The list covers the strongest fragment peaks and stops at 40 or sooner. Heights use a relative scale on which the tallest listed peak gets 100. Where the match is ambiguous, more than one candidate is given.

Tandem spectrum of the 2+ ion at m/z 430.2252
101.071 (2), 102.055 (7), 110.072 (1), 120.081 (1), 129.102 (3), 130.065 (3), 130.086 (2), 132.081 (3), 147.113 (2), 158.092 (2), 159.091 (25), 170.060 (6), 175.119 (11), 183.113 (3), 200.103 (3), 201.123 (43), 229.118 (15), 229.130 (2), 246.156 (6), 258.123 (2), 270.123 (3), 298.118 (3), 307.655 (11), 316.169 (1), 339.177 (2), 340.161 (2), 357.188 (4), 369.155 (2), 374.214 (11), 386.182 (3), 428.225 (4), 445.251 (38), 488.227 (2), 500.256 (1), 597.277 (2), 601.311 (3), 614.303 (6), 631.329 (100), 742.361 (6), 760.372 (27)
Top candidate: VEWAQAR (prob. 99%)
PTMs: none | Elemental formula: C38H58N12O11 | Theoretical neutral mass: 858.4348 Da | Share of listed intensity explained: 87% | Cleavages seen: 6 of 6 | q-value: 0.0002 | Protein match: Carnitine O-palmitoyltransferase 1, muscle isoform (CPT1B, Q92523) | Location: 390-396 | Taxon: Homo sapiens | Observed mass: 858.436 Da
Peak annotations:
ion	m/z
y5	631.329
a2	201.123
y4	445.251
y6	760.372
immonium W	159.091
b2	229.118
y3	374.214
y1	175.119
y5-NH3++	307.655
immonium E	102.055
y2	246.156
y6-H2O	742.361
y3-NH3	357.188
y4-NH3	428.225
internal WAQ	386.182
internal AQ	200.103
immonium Q	101.071
y2-NH3	229.130
internal WA	258.123
y1-NH3	158.092
y5++	316.169

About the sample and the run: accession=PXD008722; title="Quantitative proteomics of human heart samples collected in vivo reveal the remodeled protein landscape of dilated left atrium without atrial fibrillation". The specimen is from Homo sapiens. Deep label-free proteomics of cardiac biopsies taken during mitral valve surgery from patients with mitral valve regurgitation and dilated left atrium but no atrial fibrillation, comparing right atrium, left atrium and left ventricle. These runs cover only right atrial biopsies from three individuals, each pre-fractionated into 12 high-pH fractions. The sample: material: right atrium biopsy; clinical group: mitral valve regurgitation; fraction: 1. Peptides were generated by digestion with trypsin. Mass spectrometer Q Exactive, fragmentation HCD.